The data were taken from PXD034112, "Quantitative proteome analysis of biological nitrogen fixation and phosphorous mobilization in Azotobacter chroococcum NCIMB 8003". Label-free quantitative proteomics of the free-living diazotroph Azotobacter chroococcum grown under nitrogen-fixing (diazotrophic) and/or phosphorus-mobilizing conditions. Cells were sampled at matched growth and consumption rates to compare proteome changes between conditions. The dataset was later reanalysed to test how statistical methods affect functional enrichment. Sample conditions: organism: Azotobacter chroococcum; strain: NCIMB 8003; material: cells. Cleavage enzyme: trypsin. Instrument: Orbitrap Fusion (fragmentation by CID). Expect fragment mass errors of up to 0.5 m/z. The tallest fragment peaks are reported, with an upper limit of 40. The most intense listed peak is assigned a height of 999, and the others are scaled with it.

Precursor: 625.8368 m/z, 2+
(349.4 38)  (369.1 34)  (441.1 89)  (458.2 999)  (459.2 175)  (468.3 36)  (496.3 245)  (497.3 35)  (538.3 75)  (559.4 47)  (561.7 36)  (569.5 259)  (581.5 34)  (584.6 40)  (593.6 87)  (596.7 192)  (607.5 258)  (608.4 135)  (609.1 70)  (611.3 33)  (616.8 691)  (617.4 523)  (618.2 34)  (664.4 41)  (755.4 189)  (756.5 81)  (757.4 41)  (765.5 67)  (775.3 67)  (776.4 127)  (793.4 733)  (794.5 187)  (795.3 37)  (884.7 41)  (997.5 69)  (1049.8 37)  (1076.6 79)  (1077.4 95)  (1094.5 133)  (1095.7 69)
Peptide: RPLEPAEPGER - high, 99%
Chemical formula: C53H87N17O18; Monoisotopic mass: 1249.6415 Da; Precursor error: +14.0 ppm; Intensity explained: 65%; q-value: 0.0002; Precursor neutral mass: 1249.659 Da; Residues the ladder does not order: L3-E4, P5-A6, P8-R11
Identified fragments: [(349.4, "b3-H2O"), (441.1, "y4-NH3"), (458.2, "y4"), (459.2, "y4 isotope"), (468.3, "a4"), (496.3, "b4"), (497.3, "b4 isotope"), (616.8, "precursor-H2O^2+"), (664.4, "b6"), (755.4, "y7"), (756.5, "y7 isotope"), (765.5, "a7"), (775.3, "b7-H2O"), (776.4, "b7-NH3"), (793.4, "b7"), (794.5, "b7 isotope"), (997.5, "y9"), (1077.4, "y10-NH3"), (1094.5, "y10")]